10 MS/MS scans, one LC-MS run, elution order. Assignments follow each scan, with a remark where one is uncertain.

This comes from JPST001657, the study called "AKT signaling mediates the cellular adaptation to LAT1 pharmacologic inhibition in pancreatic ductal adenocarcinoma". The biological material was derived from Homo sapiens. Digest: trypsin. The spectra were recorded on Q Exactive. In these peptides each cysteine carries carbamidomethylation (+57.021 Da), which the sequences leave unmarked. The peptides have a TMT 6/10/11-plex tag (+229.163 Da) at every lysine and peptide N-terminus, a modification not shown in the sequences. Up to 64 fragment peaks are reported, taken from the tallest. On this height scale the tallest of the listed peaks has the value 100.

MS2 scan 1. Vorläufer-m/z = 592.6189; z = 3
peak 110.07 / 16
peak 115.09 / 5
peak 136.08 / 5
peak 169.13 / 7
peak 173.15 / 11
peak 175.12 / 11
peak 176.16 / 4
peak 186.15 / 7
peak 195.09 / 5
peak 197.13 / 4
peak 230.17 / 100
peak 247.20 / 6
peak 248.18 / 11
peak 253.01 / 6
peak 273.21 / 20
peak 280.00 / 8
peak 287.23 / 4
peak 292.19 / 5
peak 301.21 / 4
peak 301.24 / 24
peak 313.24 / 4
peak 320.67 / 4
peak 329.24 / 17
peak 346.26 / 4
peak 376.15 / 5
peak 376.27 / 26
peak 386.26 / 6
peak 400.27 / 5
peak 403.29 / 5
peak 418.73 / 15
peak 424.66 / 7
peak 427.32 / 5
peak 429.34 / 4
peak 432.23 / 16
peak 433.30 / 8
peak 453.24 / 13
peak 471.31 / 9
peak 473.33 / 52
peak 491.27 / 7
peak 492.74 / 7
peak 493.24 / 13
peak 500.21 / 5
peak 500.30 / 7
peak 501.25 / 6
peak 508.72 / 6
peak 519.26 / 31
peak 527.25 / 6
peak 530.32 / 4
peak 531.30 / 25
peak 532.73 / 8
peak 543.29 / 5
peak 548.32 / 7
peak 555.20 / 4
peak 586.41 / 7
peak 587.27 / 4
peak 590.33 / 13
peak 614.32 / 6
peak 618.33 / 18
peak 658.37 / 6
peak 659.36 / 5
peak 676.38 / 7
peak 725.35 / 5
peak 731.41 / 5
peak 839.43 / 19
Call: unidentified
Observed mass: 1774.835 Da

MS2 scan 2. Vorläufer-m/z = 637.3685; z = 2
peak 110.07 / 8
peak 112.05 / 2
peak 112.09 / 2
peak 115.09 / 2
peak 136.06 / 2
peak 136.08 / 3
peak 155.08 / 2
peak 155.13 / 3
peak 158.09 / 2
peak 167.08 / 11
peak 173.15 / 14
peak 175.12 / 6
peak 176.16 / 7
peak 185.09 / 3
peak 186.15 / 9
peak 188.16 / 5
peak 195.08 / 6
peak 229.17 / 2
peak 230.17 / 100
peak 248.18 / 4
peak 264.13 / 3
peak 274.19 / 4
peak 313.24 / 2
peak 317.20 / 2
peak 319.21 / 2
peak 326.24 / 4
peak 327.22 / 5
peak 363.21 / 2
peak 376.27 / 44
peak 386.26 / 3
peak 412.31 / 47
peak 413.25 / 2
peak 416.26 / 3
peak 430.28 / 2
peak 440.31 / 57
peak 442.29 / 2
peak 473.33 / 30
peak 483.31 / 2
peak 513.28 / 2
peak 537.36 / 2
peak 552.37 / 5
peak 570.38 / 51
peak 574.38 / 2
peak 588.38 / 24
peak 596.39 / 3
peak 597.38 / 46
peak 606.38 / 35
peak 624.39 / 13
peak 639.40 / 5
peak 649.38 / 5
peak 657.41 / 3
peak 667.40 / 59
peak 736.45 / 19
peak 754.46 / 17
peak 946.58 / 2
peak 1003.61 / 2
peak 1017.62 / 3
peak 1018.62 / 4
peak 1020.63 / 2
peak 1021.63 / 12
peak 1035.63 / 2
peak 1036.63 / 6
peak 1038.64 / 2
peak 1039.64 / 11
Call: unidentified
Observed mass: 1272.722 Da

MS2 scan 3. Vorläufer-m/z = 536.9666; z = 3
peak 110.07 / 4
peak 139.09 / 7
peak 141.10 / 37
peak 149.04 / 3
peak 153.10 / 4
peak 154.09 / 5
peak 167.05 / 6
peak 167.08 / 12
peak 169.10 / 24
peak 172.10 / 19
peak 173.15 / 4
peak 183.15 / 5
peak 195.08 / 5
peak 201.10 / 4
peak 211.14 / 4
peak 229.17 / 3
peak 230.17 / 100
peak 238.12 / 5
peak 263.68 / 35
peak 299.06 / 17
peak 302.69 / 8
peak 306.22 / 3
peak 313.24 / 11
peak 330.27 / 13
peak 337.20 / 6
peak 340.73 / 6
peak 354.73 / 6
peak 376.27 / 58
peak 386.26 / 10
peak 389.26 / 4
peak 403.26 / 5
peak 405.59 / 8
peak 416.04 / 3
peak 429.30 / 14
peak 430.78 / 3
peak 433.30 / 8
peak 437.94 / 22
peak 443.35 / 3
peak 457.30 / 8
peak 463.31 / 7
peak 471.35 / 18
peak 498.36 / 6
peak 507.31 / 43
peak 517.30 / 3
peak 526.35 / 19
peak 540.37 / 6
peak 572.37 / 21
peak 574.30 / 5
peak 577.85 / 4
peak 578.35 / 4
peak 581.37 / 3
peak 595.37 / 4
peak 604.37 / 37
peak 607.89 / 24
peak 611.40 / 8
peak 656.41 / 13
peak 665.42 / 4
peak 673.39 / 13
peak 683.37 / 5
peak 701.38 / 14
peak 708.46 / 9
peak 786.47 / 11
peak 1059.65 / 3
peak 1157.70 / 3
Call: no confident match
Observed mass: 1607.878 Da

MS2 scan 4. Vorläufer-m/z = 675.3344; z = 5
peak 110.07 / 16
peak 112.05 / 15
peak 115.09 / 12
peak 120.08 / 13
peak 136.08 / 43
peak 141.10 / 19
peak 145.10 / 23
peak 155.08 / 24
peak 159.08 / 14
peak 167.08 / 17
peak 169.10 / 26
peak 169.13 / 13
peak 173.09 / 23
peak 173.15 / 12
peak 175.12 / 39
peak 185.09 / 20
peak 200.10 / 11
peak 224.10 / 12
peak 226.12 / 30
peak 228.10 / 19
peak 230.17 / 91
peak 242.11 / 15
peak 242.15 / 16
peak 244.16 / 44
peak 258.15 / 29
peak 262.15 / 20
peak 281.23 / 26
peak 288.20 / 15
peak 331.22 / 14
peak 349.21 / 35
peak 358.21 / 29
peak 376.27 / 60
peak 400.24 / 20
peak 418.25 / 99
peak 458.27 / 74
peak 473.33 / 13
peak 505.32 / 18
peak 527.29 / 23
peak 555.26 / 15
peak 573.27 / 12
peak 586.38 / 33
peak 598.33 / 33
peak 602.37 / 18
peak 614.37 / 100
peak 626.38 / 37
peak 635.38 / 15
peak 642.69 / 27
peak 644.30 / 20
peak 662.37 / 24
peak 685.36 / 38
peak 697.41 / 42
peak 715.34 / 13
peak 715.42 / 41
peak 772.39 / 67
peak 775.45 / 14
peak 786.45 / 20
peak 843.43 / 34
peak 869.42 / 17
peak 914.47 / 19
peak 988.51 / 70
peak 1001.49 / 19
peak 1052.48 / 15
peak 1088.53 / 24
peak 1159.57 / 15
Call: TSPVTASDPAGPSYAAATLQASSAASSAS(+79.97)PVSR (0.90)
Theoretical neutral mass: 3371.6085 Da
Mass error: +8.0 ppm
Intensity explained: 68%
Protein: DNA repair protein XRCC1 (XRCC1, P18887)
Observed mass: 3371.636 Da
Marked peaks: 136.08: imm(Y), 141.10: internal PA-CO, 145.10: internal TA-CO, 155.08: internal GP, 159.08: internal AS, 167.08: internal SP-H2O, 169.10: internal PA, 173.09: internal TA, 175.12: y1, 185.09: internal SP, 200.10: internal QA, 224.10: internal GPS-H2O, 226.12: internal PAG, 230.17: whole tag, 242.11: internal GPS, 242.15: internal LQ, 262.15: y2, 331.22: b1, 400.24: b2-H2O, 418.25: b2, 458.27: y4, 527.29: y5-H3PO4, 573.27: internal PAGPSY, 586.38: a4, 598.33: y6-H3PO4, 614.37: b4, 685.36: y7-H3PO4, 697.41: b5-H2O, 715.42: b5, 772.39: y8-H3PO4, 786.45: b6, 843.43: y9-H3PO4, 914.47: y10-H3PO4, 988.51: b8, 1001.49: y11-H3PO4, 1088.53: y12-H3PO4, 1159.57: y13-H3PO4

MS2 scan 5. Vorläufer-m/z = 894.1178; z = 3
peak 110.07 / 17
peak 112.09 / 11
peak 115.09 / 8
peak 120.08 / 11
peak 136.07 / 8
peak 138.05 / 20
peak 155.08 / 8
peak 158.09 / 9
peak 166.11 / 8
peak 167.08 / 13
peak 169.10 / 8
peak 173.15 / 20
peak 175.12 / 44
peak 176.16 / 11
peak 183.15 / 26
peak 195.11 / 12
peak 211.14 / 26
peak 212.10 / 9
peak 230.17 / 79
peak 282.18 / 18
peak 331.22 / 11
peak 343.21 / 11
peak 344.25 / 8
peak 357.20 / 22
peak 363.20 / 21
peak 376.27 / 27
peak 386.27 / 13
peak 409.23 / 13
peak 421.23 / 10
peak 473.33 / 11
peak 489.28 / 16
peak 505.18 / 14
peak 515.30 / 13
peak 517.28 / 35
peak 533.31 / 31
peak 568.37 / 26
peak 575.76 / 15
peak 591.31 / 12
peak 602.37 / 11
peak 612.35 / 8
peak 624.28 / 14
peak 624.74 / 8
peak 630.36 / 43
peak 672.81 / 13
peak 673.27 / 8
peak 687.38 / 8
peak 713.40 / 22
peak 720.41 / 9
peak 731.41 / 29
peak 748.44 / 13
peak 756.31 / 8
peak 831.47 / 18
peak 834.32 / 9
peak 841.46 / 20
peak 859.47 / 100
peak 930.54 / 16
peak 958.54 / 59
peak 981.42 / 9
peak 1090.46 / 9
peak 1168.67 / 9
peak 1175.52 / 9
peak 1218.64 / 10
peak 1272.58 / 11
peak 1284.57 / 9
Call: no peptide assigned
Observed mass: 2679.332 Da

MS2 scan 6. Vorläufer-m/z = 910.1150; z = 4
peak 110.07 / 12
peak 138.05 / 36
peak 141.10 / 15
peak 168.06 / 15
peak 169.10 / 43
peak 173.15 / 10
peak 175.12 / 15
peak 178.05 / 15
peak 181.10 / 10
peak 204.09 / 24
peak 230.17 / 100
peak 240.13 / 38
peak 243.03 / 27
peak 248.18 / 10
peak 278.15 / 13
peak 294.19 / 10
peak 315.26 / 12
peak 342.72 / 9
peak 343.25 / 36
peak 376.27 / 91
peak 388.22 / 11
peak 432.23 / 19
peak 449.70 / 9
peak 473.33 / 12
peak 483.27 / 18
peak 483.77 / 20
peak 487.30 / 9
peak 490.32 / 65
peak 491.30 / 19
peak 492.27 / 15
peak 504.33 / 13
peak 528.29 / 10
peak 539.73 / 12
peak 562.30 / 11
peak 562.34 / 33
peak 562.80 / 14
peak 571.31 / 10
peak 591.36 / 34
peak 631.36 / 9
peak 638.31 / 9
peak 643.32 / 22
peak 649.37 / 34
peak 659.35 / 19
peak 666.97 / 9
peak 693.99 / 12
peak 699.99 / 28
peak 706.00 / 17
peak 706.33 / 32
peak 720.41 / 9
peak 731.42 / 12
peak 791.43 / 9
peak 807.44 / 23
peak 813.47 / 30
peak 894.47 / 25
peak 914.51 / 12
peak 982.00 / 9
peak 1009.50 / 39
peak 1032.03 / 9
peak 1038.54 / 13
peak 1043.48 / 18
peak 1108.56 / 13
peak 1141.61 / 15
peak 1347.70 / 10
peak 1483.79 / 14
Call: no reliable match
Observed mass: 3636.431 Da

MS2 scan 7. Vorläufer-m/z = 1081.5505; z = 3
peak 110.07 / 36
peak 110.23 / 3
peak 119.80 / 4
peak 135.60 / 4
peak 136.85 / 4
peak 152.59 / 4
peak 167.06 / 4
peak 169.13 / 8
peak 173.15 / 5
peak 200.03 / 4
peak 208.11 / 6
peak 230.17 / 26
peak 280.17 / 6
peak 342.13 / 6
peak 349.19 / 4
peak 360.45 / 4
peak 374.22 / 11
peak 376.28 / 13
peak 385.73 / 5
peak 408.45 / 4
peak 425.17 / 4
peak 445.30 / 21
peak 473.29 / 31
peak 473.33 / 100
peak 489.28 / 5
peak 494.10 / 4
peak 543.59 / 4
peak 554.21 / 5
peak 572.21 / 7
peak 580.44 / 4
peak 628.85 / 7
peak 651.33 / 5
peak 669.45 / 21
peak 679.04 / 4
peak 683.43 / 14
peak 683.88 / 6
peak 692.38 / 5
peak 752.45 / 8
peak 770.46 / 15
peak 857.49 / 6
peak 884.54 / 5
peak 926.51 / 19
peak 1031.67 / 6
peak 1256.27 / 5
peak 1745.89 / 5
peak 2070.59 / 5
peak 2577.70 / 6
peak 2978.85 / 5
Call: GSVPLSSS(+79.97)PPATHFPDETEITNPVPK (0.75); GSVPLSSSPPATHFPDET(+79.97)EITNPVPK (0.10)
The peaks do not settle the modification site.
Protein: DNA topoisomerase 2-alpha (TOP2A, P11388)
Observed mass: 3241.630 Da
Marked peaks (best match): 110.07: imm(H), 230.17: whole tag, 342.13: internal PDE, 374.22: b2, 376.28: y1, 445.30: a3, 473.29: b3, 473.33: y2, 651.33: internal PPATHF, 669.45: y4, 683.43: b5, 752.45: b6-H2O, 770.46: b6, 857.49: b7, 884.54: y6, 926.51: b8-H3PO4

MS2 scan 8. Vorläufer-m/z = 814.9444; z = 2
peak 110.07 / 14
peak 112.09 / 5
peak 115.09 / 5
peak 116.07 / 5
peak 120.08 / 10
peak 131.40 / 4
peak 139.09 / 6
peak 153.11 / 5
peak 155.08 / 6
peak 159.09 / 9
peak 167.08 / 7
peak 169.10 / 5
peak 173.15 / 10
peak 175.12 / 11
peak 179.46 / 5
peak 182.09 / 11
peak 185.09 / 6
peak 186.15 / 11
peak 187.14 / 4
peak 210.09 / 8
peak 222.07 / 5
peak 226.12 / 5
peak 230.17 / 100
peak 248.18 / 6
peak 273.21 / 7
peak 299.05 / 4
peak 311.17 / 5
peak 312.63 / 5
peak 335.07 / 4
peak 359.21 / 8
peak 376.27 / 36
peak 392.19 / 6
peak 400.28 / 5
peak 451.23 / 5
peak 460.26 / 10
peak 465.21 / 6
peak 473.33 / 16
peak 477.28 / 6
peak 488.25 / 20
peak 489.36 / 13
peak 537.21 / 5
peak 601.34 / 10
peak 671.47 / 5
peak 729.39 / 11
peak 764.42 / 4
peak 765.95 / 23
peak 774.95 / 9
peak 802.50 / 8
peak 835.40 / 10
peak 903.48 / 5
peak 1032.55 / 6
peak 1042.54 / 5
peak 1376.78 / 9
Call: EELQMS(+79.97)LLK (0.90)
Theoretical neutral mass: 1627.8662 Da
Mass error: +4.9 ppm
Intensity explained: 47%
Protein: Thyroid receptor-interacting protein 11 (TRIP11, Q15643)
Observed mass: 1627.874 Da
Marked peaks: 230.17: whole tag, 359.21: b1, 376.27: y1, 460.26: a2, 488.25: b2, 489.36: y2, 601.34: b3, 671.47: y4-H3PO4, 729.39: b4, 765.95: precursor-H3PO4(2+), 802.50: y5-H3PO4, 1042.54: b7-H3PO4

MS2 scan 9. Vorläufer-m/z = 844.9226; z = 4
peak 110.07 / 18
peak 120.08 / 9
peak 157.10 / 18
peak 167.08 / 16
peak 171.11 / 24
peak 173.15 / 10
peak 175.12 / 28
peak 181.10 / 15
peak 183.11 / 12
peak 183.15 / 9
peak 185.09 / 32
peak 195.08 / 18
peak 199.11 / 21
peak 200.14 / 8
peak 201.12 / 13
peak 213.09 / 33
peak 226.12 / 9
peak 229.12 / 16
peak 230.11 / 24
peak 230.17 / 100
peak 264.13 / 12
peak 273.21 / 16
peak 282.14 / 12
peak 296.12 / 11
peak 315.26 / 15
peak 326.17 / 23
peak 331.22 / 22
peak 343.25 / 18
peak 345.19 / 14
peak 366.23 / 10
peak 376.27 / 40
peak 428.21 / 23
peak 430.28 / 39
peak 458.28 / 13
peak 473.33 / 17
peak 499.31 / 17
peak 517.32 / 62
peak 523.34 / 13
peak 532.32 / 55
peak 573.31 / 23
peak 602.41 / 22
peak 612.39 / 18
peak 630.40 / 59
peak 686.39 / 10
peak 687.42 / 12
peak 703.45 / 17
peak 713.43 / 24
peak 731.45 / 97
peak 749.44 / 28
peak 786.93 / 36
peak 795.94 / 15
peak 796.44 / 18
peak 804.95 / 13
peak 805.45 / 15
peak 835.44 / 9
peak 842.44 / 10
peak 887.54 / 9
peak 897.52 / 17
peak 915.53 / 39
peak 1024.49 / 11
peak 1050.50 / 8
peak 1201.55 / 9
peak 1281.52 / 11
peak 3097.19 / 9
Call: TVSLTPSPTTQVET(+79.97)PDLVDHDNTSPLFR (0.50); TVSLTPSPTT(+79.97)QVETPDLVDHDNTSPLFR (0.15); TVSLTPSPT(+79.97)TQVETPDLVDHDNTSPLFR (0.10); TVSLTPSPTTQVETPDLVDHDNTS(+79.97)PLFR (0.10)
The peaks do not settle the modification site.
Protein: Tyrosine-protein phosphatase non-receptor type 12 (PTPN12, Q05209)
Observed mass: 3375.661 Da
Marked peaks (best match): 110.07: imm(H), 120.08: imm(F), 175.12: y1, 230.17: whole tag, 264.13: internal PSP-H2O, 282.14: internal PSP, 326.17: internal PDL, 331.22: b1, 428.21: internal PTTQ, 430.28: b2, 499.31: b3-H2O, 517.32: b3, 532.32: y4, 602.41: a4, 612.39: b4-H2O, 630.40: b4, 703.45: a5, 713.43: b5-H2O, 731.45: b5, 897.52: b7-H2O, 915.53: b7, 1201.55: y10

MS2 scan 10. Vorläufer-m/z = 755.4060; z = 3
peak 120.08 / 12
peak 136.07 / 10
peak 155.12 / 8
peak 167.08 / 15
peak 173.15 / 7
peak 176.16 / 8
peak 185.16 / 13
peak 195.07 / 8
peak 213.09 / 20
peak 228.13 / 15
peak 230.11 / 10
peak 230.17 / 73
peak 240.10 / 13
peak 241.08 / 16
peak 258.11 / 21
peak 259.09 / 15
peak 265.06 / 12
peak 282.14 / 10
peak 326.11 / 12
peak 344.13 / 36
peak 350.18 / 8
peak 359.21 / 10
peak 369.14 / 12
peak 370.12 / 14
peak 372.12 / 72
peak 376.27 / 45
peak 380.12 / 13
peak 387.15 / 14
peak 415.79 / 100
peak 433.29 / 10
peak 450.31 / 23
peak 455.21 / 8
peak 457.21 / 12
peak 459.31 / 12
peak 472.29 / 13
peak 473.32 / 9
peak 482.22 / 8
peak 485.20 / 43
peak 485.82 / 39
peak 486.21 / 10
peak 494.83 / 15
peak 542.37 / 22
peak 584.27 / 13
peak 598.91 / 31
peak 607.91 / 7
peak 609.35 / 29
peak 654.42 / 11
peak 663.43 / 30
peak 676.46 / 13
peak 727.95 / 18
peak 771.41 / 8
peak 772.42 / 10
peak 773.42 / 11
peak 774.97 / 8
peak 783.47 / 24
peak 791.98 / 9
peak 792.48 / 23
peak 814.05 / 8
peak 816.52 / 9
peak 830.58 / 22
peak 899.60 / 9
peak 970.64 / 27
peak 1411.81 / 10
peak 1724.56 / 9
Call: EPY(+79.97)QELAFM(+15.99)KPK (0.25)
Observed mass: 2263.196 Da
Marked peaks: 120.08: imm(F), 136.07: imm(Y), 230.17: whole tag, 359.21: b1, 376.27: y1, 415.79: y3(2+), 473.32: y2, 830.58: y3